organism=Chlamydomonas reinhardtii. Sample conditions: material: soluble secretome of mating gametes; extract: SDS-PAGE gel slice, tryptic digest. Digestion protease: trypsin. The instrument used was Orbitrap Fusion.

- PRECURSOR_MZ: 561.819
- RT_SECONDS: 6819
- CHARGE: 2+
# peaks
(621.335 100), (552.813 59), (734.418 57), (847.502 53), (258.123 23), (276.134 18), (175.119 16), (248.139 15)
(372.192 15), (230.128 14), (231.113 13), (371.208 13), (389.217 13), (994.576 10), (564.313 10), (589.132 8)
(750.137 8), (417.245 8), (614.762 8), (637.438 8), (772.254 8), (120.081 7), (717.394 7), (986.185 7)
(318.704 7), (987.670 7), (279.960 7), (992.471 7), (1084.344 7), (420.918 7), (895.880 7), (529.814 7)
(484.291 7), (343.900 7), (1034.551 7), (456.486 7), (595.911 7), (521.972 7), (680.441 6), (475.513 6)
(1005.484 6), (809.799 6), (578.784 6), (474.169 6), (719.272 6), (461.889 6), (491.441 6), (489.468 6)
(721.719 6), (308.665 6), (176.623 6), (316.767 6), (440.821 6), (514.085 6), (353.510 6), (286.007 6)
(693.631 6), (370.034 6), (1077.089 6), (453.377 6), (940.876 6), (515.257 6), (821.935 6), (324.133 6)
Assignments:
  120.081 F immonium
  175.119 y(1)
  248.139 a(2)
  258.123 b(2)-H2O
  276.134 b(2)
  371.208 b(3)-H2O
  372.192 b(3)-NH3
  389.217 b(3)
  417.245 y(3)
  484.291 b(4)-H2O
  552.813 parent-H2O++
  564.313 y(4)
  621.335 y(5)
  717.394 y(6)-NH3
  734.418 y(6)
  847.502 y(7)
  994.576 y(8)
Leading candidate: QFLLGFLER (0.99)
PTMs: none; Formula: C54H83N13O13; Matched intensity: 57%; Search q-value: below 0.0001; Protein match: Carboxypeptidase (CHLRE_09g414800v5, A0A2K3DFV8); Position in protein: 208-216; Protein's organism: Chlamydomonas reinhardtii; Measured neutral mass: 1121.623 Da; Order not fixed by the main ion series: L7-E8